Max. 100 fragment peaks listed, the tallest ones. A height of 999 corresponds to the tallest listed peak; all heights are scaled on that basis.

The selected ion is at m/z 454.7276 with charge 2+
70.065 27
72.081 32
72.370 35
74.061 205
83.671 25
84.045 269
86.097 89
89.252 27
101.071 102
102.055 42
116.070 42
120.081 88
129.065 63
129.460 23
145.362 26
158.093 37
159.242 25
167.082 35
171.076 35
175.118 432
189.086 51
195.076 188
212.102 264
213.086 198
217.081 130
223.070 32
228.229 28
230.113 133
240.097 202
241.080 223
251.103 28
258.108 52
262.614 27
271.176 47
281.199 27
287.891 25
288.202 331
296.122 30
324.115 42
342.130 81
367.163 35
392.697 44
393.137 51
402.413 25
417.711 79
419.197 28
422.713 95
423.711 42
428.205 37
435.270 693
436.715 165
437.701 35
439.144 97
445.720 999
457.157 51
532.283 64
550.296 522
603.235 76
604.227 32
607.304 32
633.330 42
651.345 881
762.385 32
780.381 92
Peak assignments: {"y1": 175.12, "y2": 288.20, "y3": 435.27, "y4": 550.30, "y5": 651.35, "y6": 780.38, "b2": 258.11, "y1-NH3": 158.09, "y2-NH3": 271.18, "y4-H2O": 532.28, "y5-H2O": 633.33, "b2-H2O": 240.10, "b2-NH3": 241.08, "b3-NH3": 342.13, "b4-NH3": 457.16, "b5-H2O": 603.24, "b5-NH3": 604.23, "a1": 101.07, "a2": 230.11, "prec-H2O^2+": 445.72, "int(TD-CO)": 189.09, "int(TD)": 217.08, "immonium T": 74.06, "immonium E-H2O": 84.05, "immonium L/I": 86.10, "immonium E": 102.06, "immonium F": 120.08}
Candidate: QETDFLR
How sure: 99%
Not ruled out: none close
PTMs: none
Calculated monoisotopic mass: 907.4399 Da
Error: +0.8 ppm
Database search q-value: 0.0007
Precursor neutral mass: 907.441 Da
Peptide ends: one end was not made by the enzyme
Stretches of unproven order: none

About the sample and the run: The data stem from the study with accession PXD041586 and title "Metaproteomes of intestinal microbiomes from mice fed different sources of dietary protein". The sample: strain: C57BL/6J; material: feces; treatment: 20% casein protein diet. Proteolysis: trypsin. MS/MS on Q Exactive HF, fragmentation by HCD.